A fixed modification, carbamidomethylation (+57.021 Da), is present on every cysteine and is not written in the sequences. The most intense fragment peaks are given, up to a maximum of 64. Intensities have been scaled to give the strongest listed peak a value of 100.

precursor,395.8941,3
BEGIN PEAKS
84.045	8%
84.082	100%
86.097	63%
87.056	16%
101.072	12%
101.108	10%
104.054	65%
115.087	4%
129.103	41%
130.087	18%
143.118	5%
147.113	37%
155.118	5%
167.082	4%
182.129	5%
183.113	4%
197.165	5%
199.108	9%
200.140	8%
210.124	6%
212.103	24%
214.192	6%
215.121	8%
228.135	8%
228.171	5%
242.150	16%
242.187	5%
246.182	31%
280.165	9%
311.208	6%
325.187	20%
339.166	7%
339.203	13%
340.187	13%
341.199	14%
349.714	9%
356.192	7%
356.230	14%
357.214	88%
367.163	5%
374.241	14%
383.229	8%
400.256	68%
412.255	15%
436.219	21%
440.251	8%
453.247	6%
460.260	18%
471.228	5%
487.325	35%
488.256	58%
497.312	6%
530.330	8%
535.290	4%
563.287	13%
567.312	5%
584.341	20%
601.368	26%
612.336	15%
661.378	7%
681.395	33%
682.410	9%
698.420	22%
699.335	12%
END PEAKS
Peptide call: KLDMPNLQVK, 0.99
Modified residues: none
Formula: C52H92N14O15S
Explained intensity: 76%
Backbone bonds with an ion: 8 of 9
From protein: Glutamate/aspartate ABC transporter substrate-binding protein (GPY51_11870, A0A6L9JJC4)
Taxon: Photorhabdus laumondii
Measured neutral mass: 1184.660 Da
Identified fragments:
imm K-NH3	84.082
b3	357.214
imm M	104.054
imm L/I	86.097
b4	488.256
y1-H2O	129.103
y1	147.113
y4	487.325
y6-NH3	681.395
y2	246.182
y5	601.368
internal-PN	212.103
y6	698.420
y5-NH3	584.341
internal-PNL	325.187
y1-NH3	130.087
a4	460.260
imm N	87.056
internal-LQ	242.150
y6-NH3²⁺	341.199
y3-H2O	356.230
y3	374.241
b3-NH3	340.187
b3-H2O	339.203
imm Q	101.072
a1	101.108
y6²⁺	349.714
imm Q-NH3	84.045
internal-NL-CO	200.140
internal-NL	228.135
internal-NLQ	356.192
a2	214.192
internal-PNLQ	453.247
b4-NH3	471.228
y2-H2O	228.171
b2	242.187

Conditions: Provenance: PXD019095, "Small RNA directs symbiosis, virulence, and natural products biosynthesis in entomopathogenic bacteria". Sample from Photorhabdus laumondii. Cell pellets lysed in deoxycholate buffer, reduced with TCEP, alkylated with chloroacetamide, trypsin digested, desalted on C18 spin columns; nanoLC C18 30 min gradient on Q Exactive Plus, label-free quantification. Enzyme used for proteolysis: trypsin.